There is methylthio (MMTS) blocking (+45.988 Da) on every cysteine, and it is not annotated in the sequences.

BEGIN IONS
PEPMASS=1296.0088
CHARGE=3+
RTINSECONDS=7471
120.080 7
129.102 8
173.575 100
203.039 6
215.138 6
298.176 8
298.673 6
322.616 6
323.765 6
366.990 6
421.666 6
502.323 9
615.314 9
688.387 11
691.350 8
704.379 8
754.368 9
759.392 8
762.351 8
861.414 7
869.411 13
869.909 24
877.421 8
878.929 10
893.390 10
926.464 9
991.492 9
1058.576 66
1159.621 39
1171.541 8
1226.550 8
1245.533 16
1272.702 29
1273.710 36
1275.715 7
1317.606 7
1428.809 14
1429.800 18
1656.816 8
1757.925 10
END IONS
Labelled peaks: 502.323 (y4) | 704.379 (y6 +SD) | 1058.576 (y10) | 1159.621 (y11 +T) | 1272.702 (y12 +L) | 1428.809 (y14 +GV) | 1757.925 (y17 +TDL) | 893.390 (b7) | 991.492 (b17++) | 129.102 (y1-H2O) | 762.351 (b13-H2O++) | 869.411 (b15-H2O++) | 298.176 (int(PSL)) | 120.080 (F immonium) | 869.909 (b15-H2O++ isotope) | 1273.710 (y12 isotope) | 1429.800 (y14 isotope)
Possible sequences:
1. EEHPWVDYTSPSLITLLFTDLGVLTPSAVSDELIK (confidence 90%)
Modified residues: none; Calculated mass: 3884.9976 Da; Mass error: +1.8 ppm; Share of listed intensity explained: 53%; Cleavages seen: 9 of 34; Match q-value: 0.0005; Protein: Translation initiation factor eIF2B subunit alpha (Eif2b1, Q99LC8); Residues: 268-302

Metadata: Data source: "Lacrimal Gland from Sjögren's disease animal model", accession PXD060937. The sample comes from Mus musculus. Conditions of this sample: material: lacrimal gland; strain: NOR/LtJ (NOD-derived); health: Sjögren's disease model (dry eye); time: 38 weeks of age; extract: urea lysate, S-Trap tryptic digest. For digestion, trypsin was used. How were the spectra acquired? On Orbitrap Fusion ETD, using HCD.